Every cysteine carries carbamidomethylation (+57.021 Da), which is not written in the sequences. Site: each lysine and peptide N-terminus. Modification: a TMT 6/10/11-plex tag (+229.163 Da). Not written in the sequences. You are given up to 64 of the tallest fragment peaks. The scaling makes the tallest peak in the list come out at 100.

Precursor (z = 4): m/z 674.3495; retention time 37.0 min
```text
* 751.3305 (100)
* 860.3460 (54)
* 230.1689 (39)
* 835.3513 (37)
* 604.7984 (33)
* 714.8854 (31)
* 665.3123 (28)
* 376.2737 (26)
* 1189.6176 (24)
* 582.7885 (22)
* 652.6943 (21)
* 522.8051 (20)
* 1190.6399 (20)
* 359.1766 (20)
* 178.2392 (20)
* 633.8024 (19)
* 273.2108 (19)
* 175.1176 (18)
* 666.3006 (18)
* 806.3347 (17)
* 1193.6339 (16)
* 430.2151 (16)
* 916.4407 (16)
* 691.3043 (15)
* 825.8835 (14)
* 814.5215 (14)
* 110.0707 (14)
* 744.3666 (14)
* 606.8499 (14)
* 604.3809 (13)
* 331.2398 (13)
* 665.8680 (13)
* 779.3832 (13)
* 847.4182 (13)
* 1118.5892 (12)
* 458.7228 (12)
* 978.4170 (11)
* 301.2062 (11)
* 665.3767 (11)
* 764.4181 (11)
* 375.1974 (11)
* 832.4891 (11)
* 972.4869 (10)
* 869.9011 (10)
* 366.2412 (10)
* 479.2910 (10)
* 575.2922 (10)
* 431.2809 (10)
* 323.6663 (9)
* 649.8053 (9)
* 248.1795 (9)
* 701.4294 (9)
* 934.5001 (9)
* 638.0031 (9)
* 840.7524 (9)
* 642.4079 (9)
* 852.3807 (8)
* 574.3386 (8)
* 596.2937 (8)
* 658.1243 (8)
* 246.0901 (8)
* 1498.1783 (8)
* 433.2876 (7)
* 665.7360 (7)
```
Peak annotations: y1+ +R 175.1176; y5++ 323.6663; y11++ 633.8024; y15++ 825.8835; b3++ +KGS 366.2412; b5++ +PE 479.2910; b6++ +S 522.8051; b8++ +PA 606.8499; b10++ +TD 714.8854; b11++ +V 764.4181; b20+++ 840.7524; tag ion 230.1689
Possible identities:
1. KGSPESPATDVFGSTEEGERR (probable)
Calculated mass: 2693.3662 Da; Precursor error: +1.0 ppm; Intensity explained: 19%; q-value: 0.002; Protein: PCI domain-containing protein (PSMD12, A0ABI8A307); Position in protein: 412-432; Organism: Felis catus

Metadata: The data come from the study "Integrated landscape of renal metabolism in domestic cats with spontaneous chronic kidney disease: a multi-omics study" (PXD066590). The sample is from Felis catus. Sample details: material: kidney cortex. Protein digestion was performed with trypsin. Measured on Orbitrap Fusion Lumos.